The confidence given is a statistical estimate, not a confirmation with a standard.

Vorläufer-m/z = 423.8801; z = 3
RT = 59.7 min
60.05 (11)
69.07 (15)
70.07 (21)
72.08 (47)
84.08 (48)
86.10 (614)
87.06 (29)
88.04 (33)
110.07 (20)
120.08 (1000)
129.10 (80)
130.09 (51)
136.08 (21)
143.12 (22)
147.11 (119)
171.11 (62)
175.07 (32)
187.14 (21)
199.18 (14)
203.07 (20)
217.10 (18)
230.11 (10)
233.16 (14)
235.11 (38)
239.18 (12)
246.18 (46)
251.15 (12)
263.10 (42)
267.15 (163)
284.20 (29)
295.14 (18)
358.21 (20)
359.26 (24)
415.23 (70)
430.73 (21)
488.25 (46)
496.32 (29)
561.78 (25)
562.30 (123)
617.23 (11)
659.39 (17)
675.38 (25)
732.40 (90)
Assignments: y(1) = 147.11 | y(2) = 246.18 | y(3) = 359.26 | y(4) = 496.32 | y(5) = 659.39 | y(7)^2 = 430.73 | y(8)^2 = 488.25 | y(9)^2 = 561.78 | b(2) = 295.14 | y(1)-H2O = 129.10 | y(1)-NH3 = 130.09 | a(2) = 267.15 | internal-DS-CO = 175.07 | internal-DS = 203.07 | internal-FD-CO = 235.11 | internal-HI = 251.15 | internal-FD = 263.10 | Imm-S = 60.05 | Imm-V = 72.08 | Imm-K-NH3 = 84.08 | Imm-L/I = 86.10 | Imm-N = 87.06 | Imm-D = 88.04 | Imm-H = 110.07 | Imm-F = 120.08 | Imm-Y = 136.08
Proposed peptide: FFDSNYHIVK
P(correct): 99%
PTMs: none
Formula: C61H84N14O16
Error: -0.4 ppm
Share of listed intensity explained: 82%
Cleavages seen: 8 of 9
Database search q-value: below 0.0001
Likely also present: IGIFGPNK (2+), giving b(2) = 171.11 | b(3) = 284.20 | y(3) = 358.21 | y(4) = 415.23 | y(5) = 562.30 | y(6) = 675.38 | y(7) = 732.40

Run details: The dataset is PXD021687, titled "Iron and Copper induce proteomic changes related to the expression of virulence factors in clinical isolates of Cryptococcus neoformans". Sample origin: Cryptococcus neoformans VNI. Recorded for this sample: strain: clinical isolate 2807 (VNI); material: cytoplasmic protein extract of yeast cells; medium: minimal medium. Protein digestion was performed with trypsin. Which instrument? Q Exactive HF.